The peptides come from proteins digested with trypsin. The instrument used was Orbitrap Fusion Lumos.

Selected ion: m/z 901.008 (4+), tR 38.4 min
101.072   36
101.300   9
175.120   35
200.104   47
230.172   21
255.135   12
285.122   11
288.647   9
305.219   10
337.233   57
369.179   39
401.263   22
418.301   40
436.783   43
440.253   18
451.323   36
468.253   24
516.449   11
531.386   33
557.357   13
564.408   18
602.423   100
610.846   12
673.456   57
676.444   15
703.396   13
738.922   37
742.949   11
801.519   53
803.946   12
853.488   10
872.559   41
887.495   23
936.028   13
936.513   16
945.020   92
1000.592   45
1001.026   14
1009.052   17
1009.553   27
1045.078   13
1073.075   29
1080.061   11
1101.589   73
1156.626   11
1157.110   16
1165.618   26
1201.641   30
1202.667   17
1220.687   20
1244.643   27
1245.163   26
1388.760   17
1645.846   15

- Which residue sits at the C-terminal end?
  Arginine, written R.

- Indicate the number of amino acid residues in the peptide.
  Number of residues: 33.

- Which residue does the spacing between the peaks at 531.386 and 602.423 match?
  The gap is 71.037, which matches alanine (A), residue mass 71.037.

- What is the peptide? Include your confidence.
    [TMTpro]-ILAAQAQLSAQGGAQPSVEAPAPPRPTATQLTR (confident)

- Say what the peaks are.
  101.072 = Imm-Q, 175.120 = y1, 200.104 = int AQ, 369.179 = int EAPA, 418.301 = b1, 531.386 = b2, 602.423 = b3, 610.846 = y11-NH3^2+, 673.456 = b4, 703.396 = y13^2+, 738.922 = y14^2+, 801.519 = b5, 872.559 = b6, 887.495 = y8, 936.028 = y18-H2O^2+, 936.513 = y18-NH3^2+, 945.020 = y18^2+, 1009.052 = y19^2+, 1009.553 = y19^2+ isotope, 1073.075 = y21^2+, 1101.589 = y22^2+, 1156.626 = y23-H2O^2+, 1157.110 = y23-NH3^2+, 1165.618 = y23^2+, 1220.687 = y11-NH3, 1244.643 = y25^2+, 1388.760 = y13-NH3